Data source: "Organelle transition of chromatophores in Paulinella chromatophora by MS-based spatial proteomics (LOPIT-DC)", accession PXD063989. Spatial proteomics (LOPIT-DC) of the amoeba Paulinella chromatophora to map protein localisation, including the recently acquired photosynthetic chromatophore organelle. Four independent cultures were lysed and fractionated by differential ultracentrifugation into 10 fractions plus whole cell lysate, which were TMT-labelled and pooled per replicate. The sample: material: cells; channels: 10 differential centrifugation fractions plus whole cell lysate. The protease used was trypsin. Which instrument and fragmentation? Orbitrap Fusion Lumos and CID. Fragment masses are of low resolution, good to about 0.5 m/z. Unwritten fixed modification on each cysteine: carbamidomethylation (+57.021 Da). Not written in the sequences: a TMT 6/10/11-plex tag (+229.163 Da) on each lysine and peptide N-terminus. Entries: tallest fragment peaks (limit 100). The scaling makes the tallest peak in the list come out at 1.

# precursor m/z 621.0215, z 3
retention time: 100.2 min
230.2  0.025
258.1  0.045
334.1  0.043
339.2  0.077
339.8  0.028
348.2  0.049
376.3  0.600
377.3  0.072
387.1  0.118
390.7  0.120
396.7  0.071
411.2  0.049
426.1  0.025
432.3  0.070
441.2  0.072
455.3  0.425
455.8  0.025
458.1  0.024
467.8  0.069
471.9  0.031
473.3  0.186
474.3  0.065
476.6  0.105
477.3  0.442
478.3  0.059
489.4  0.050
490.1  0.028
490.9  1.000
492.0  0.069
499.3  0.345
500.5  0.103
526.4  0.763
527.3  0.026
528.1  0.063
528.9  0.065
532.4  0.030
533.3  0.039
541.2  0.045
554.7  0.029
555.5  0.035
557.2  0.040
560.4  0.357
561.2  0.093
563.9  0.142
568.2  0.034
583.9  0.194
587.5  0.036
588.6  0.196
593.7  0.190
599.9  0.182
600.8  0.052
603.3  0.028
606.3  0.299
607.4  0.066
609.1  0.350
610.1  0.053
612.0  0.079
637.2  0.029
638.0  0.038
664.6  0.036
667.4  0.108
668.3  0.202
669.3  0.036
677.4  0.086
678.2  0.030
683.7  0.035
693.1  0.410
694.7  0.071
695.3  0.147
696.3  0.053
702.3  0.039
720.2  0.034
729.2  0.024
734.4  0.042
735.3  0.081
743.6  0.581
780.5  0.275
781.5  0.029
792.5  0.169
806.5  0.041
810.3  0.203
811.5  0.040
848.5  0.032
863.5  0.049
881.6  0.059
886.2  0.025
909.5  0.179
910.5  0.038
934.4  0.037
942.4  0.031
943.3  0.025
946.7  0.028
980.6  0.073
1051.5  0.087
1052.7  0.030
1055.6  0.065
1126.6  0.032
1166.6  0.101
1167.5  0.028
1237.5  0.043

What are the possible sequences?
GLVPAIEAADAM[+15.9949]TK (99%)

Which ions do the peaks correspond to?
- y1+, 376.3
- y1+ isotope, 377.3
- b6++, 390.7
- b7++, 455.3
- y7++, 476.6
- y2+, 477.3
- y2+ isotope, 478.3
- b8++, 490.9
- b3+, 499.3
- b3+ isotope, 500.5
- b9++, 526.4
- b10++, 583.9
- y3-H2O+, 606.3
- b5+, 667.4
- y4-H2O+, 677.4
- y4-H2O+ isotope, 678.2
- b12++, 693.1
- y4+, 695.3
- y4+ isotope, 696.3
- b13++, 743.6
- b6+, 780.5
- b6+ isotope, 781.5
- y5+, 810.3
- y5+ isotope, 811.5
- y6-H2O+, 863.5
- b7+, 909.5
- b7+ isotope, 910.5
- b8+, 980.6
- b9+, 1051.5
- b9+ isotope, 1052.7
- b10+, 1166.6
- b10+ isotope, 1167.5

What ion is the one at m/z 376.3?
m/z 376.3 represents y1+, namely the last residue (K), charge 1+.

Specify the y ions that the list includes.
y1, y2, y4, y5 and y7.

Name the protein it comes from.
Carboxysome shell peptide (ccmK, A6YIM8), residues 17 to 30.

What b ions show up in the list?
b3, b5, b6, b7, b8, b9, b10, b12 and b13.